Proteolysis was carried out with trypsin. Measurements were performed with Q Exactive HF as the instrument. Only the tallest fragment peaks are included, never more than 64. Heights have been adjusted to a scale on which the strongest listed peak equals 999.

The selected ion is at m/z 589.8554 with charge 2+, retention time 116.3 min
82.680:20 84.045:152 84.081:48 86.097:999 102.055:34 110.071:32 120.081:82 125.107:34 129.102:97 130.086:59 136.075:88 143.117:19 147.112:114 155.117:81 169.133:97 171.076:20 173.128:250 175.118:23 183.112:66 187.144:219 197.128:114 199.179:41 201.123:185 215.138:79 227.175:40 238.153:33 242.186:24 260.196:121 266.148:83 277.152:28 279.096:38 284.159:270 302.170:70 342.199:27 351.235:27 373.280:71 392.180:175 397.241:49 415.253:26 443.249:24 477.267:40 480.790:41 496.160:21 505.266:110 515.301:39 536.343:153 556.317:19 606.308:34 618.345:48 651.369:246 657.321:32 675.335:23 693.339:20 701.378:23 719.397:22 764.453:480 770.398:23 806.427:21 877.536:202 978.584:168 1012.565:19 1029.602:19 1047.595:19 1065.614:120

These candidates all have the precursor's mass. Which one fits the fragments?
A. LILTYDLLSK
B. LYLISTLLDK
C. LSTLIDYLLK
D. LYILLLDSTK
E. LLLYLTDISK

Select C (LSTLIDYLLK). Matched b and y ions by option: 4 for A, 3 for B, 13 for C, 3 for D and 3 for E.

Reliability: 0.99
Annotation: Imm-K-NH3 (84.081), Imm-L/I (86.097), y1-H2O (129.102), y1-NH3 (130.086), Imm-Y (136.075), y1 (147.112), a2 (173.128), b2-H2O (183.112), internal-TL-CO (187.144), internal-TL-H2O (197.128), internal-LI-CO (199.179), b2 (201.123), internal-TL (215.138), internal-LI (227.175), y2-H2O (242.186), y2 (260.196), internal-YL (277.152), internal-DY (279.096), b3-H2O (284.159), b3 (302.170), internal-LID (342.199), y3 (373.280), internal-IDY (392.180), b4-H2O (397.241), b4 (415.253), internal-TLID (443.249), y8-H2O^2 (480.790), internal-LIDY (505.266), y4 (536.343), y5 (651.369), y6 (764.453), b7 (806.427), y7 (877.536), y8 (978.584), y9 (1065.614)